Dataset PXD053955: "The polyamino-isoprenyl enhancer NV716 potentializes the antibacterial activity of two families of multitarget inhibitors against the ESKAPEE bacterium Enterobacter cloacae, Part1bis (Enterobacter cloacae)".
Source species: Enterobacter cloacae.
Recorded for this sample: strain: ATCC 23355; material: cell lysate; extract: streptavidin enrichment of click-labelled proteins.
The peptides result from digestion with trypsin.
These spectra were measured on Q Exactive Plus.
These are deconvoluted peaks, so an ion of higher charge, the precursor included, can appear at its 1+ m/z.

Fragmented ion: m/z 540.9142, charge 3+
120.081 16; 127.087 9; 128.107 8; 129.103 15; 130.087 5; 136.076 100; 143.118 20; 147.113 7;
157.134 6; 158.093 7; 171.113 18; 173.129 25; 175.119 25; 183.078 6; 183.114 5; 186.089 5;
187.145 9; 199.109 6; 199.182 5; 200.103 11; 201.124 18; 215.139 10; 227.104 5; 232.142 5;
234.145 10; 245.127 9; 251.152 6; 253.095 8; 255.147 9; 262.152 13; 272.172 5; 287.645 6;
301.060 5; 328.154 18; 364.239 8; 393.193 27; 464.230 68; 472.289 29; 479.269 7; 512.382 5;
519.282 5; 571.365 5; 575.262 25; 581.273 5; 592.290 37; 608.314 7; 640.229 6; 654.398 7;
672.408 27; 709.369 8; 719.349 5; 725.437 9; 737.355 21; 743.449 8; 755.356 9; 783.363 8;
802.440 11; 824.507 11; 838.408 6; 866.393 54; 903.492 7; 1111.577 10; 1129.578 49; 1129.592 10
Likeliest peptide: LLHDEEEYQAMSR
Match confidence: 0.99
Could also be: -
Molecular formula: C68H105N19O25S
Precursor mass error: -2.6 ppm
Explained intensity: 49%
Bond coverage: 10 of 12
Source protein: UDP-N-acetylglucosamine 2-epimerase (wecB, A0A7H8UAU9)
Position in protein: 339-351
Organism: Enterobacter cloacae
Neutral mass: 1619.721 Da
Order not shown by the fragments: L1-H3
Fragment matches: imm. Y (136.076), y1-NH3 (158.093), y1 (175.119), a2 (199.182), internal QA (200.103), y2-NH3 (245.127), internal LH (251.152), internal HD (253.095), y2 (262.152), y5-H2O^2 (287.645), b3 (364.239), y3 (393.193), y4 (464.230), b4 (479.269), y5-NH3 (575.262), y5 (592.290), b5 (608.314), b6-H2O (719.349), b6 (737.355), y6 (755.356), b7 (866.393)